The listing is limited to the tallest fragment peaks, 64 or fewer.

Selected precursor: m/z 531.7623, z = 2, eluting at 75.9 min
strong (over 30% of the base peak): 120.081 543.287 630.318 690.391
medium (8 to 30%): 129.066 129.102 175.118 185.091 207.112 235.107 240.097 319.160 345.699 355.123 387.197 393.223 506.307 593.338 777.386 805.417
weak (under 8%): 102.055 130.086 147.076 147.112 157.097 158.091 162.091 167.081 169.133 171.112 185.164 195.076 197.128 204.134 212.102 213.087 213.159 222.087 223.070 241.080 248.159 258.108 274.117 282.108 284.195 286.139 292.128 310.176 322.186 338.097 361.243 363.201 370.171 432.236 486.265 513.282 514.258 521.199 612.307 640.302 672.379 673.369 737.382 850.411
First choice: EQDPSIAFR
Estimated confidence: confident, 99%
Modified residues: none; Chemical formula: C46H71N13O16; Precursor mass error: -3.9 ppm; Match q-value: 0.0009; Species: Vibrio cholerae; Residues the ladder does not order: E1-Q2
Ion assignments: 175.118: y_1 +R, 322.186: y_2 +F, 393.223: y_3 +A, 506.307: y_4 +I, 593.338: y_5 +S, 690.391: y_6 +P, 345.699: y_6++, 805.417: y_7 +D, 258.108: b_2 +EQ, 158.091: y_1-NH3, 672.379: y_6-H2O, 673.369: y_6-NH3, 240.097: b_2-H2O, 241.080: b_2-NH3, 355.123: b_3-H2O, 102.055: a_1, 157.097: int(PS-CO), 167.081: int(PS-H2O), 185.091: int(PS), 213.087: int(DP), 120.081: immonium F

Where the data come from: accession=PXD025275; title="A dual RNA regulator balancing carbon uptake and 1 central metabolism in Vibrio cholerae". Sample from Vibrio cholerae O1 biovar El Tor str. N16961. Experimental condition: material: cell lysate immunoprecipitate; genotype: wild type with SPA-tagged vcdP over-expression plasmid; treatment: anti-FLAG pull-down; medium: LB; time: mid-log phase. Protease: trypsin. How were the spectra acquired? On Q Exactive Plus, using HCD.